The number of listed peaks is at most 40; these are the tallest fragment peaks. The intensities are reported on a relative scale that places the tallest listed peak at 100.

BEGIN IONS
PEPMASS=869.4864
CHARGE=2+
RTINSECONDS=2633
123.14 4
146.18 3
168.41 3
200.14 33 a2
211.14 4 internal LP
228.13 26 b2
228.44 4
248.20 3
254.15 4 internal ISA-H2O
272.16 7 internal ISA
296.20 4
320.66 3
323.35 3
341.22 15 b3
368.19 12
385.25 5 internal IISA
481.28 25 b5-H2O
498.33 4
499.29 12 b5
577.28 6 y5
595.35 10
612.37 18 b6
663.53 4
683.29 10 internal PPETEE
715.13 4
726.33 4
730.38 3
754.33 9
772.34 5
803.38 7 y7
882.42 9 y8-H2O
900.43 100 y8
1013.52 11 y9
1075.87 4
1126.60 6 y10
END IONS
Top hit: (+57.02)-GIISALLLPPETEEAK [likely]

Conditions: Protein cleavage by trypsin. Data acquired on Q Exactive.